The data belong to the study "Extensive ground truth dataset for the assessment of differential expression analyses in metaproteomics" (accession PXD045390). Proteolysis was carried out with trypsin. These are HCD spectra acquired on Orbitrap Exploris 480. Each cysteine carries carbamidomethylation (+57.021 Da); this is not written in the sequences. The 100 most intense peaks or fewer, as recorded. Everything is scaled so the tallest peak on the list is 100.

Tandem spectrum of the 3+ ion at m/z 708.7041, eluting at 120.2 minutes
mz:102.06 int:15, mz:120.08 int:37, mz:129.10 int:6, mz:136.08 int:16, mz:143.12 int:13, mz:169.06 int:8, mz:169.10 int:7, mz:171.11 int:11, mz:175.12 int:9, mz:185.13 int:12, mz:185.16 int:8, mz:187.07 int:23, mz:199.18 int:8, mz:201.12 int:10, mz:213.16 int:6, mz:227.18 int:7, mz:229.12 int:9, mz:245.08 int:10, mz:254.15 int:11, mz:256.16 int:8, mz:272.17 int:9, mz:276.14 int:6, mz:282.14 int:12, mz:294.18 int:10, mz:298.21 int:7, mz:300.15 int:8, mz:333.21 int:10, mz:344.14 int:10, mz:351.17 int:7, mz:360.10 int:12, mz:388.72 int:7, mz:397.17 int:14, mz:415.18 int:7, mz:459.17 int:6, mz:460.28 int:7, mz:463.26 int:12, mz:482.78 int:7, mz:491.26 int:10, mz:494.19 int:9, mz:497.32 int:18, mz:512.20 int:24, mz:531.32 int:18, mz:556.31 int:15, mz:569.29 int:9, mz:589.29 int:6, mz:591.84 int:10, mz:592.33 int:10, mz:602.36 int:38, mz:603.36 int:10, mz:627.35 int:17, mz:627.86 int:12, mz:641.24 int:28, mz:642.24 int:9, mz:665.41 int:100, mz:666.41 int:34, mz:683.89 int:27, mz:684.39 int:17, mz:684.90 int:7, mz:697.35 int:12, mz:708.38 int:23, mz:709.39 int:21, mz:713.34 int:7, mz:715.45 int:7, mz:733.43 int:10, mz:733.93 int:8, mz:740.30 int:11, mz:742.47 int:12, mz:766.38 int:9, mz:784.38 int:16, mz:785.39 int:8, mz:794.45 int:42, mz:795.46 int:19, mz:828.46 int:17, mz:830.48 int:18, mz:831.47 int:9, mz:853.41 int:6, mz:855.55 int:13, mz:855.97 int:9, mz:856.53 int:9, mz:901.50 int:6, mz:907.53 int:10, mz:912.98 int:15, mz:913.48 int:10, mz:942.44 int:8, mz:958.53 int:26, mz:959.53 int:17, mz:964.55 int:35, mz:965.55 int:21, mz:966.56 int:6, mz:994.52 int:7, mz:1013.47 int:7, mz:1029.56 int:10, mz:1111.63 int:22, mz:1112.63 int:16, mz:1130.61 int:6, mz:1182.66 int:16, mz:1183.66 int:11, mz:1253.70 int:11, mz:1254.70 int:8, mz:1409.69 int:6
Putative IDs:
1. EGLDDEVLAAFGIEPAPKPR (99%)
Chemical formula: C95H150N24O31 | Calculated monoisotopic mass: 2123.0899 Da | Error: +0.3 ppm | Backbone bonds with an ion: 15 of 19 | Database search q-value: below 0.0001 | Precursor neutral mass: 2123.090 Da
Ions assigned:
665.41 → y6
794.45 → y7
120.08 → F immonium
964.55 → y9
666.41 → y6 isotope
641.24 → b6-H2O
683.89 → y13^2
512.20 → b5-H2O
187.07 → b2
1111.63 → y10
965.55 → y9 isotope
795.46 → y7 isotope
497.32 → y4
684.39 → y13^2 isotope
627.35 → y12^2
1112.63 → y10 isotope
1182.66 → y11
912.98 → y17^2
102.06 → a1
556.31 → y10^2
397.17 → b4-H2O
143.12 → internal GL-CO
360.10 → internal DDE
282.14 → b3-H2O
185.13 → internal LA
171.11 → internal GL
1183.66 → y11 isotope
740.30 → b7-H2O
1253.70 → y12
591.84 → y11^2
344.14 → internal LDD
201.12 → internal LD-CO
733.43 → y14^2
245.08 → internal DE
913.48 → y17^2 isotope
333.21 → y6^2
907.53 → y8
592.33 → y11^2 isotope
272.17 → y2
642.24 → b6-H2O isotope
175.12 → y1
229.12 → internal LD
733.93 → y14^2 isotope
300.15 → b3
256.16 → internal LAA
185.16 → internal VL-CO
942.44 → b9
1254.70 → y12 isotope
169.06 → b2-H2O
169.10 → internal PA
482.78 → y9^2
1013.47 → b10
415.18 → b4
388.72 → y7-H2O^2
684.90 → y13^2 2nd isotope
213.16 → internal VL
276.14 → internal AFG
966.56 → y9 2nd isotope
459.17 → internal DDEV